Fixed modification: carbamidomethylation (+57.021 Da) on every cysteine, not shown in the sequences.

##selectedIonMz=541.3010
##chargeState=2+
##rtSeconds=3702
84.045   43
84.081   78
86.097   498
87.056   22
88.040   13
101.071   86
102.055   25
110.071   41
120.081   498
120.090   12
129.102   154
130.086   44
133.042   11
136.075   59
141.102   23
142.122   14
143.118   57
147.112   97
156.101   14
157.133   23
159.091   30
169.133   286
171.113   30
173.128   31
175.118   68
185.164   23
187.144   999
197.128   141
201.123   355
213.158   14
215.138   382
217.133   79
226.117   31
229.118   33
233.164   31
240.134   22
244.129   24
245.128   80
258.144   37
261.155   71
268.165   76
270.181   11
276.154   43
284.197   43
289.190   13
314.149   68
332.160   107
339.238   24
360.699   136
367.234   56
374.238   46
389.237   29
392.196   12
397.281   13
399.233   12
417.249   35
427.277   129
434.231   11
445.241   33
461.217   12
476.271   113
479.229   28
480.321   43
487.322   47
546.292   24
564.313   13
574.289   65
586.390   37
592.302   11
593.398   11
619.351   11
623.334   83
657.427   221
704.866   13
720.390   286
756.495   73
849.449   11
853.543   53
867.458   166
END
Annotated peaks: 147.112 y1 +K; 276.154 y2 +E; 389.237 y3 +I; 476.271 y4 +S; 623.334 y5 +F; 720.390 y6 +P; 360.699 y6 2+; 867.458 y7 +F; 434.231 y7 2+; 215.138 b2 +TL; 129.102 y1-H2O; 130.086 y1-NH3; 258.144 y2-H2O; 849.449 y7-H2O; 197.128 b2-H2O; 187.144 a2; 173.128 int(SI-CO); 201.123 int(SI); 217.133 int(FP-CO); 245.128 int(FP); 314.149 int(PFS-H2O); 332.160 int(PFS); 392.196 int(FPF); 445.241 int(PFSI); 479.229 int(FPFS); 574.289 int(PFSIE); 84.045 imm(E-H2O); 84.081 imm(K-NH3); 86.097 imm(L/I); 102.055 imm(E); 120.081 imm(F)
Candidate: TLFPFSIEK
Estimated confidence: high
Other contenders: none
Share of listed intensity explained: 70%
Cleavages seen: 7 of 8
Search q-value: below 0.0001
Source protein: Heat shock protein 70 (PTTT1_LOCUS41371, A0A8J9TAQ6)
Order not fixed by the main ion series: T1-L2
Likely interfering peptide: DIPVAVLLNK, 2+, precursor 541.33. Ions: 229.118 b2; 261.155 y2; 374.238 y3; 487.322 y4; 586.390 y5; 657.427 y6; 756.495 y7; 853.543 y8

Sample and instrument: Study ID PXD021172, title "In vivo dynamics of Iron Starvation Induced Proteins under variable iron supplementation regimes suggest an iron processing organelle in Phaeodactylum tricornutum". Biological source: Phaeodactylum tricornutum. Sample details: material: cells. Proteins were digested with trypsin. The mass spectrometer was Q Exactive Plus.